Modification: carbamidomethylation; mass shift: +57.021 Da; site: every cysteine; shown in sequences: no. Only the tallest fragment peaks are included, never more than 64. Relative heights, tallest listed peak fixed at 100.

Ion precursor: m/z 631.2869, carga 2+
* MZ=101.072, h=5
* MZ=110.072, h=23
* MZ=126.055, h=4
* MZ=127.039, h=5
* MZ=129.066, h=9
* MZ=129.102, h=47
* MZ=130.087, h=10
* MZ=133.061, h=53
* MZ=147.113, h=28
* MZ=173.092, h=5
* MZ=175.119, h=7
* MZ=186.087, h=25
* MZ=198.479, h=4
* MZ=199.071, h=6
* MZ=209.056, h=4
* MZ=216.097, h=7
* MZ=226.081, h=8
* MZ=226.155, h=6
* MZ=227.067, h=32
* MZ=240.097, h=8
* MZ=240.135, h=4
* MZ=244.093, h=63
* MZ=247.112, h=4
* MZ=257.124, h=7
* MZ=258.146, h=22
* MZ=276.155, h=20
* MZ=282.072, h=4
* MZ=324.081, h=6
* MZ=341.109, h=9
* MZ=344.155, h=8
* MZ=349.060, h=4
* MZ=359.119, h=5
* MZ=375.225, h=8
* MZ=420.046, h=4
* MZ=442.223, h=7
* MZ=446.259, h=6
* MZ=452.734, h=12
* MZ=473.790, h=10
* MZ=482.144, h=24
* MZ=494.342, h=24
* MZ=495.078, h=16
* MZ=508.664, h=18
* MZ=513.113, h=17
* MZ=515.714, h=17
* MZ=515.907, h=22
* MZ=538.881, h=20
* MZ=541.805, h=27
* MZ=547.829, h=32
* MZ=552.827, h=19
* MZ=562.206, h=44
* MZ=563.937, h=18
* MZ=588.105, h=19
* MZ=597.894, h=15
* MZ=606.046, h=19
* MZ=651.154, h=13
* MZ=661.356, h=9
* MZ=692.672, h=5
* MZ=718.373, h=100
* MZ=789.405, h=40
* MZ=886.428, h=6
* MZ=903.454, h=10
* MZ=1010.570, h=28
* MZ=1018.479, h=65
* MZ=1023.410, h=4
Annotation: y1 (147.113), y2 (276.155), y3 (375.225), y4 (446.259), y6 (661.356), y7 (718.373), y8 (789.405), y9 (903.454), y10 (1018.479), b2 (244.093), b3 (359.119), y1-H2O (129.102), y1-NH3 (130.087), y2-H2O (258.146), y9-NH3 (886.428), b2-H2O (226.081), b2-NH3 (227.067), b3-H2O (341.109), a2 (216.097), int NAGT (344.155), Imm-Q (101.072)
Candidate: DQDNAGTNAVEK, very high, 99%
PTMs: none; Molecular formula: C49H80N16O23; Monoisotopic mass: 1260.5582 Da; Intensity explained: 45%; Protein match: ATP-dependent RNA helicase, putative (Tb04.1D20.850, Q57XZ3); Species: Trypanosoma brucei

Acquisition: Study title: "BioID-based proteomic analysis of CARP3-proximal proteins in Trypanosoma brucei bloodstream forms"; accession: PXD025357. Derived from Trypanosoma brucei. Sample details: material: cells; time: bloodstream form. The digest was prepared with trypsin. Data were collected on Q Exactive. These are deconvoluted peaks, so an ion of higher charge, the precursor included, can appear at its 1+ m/z.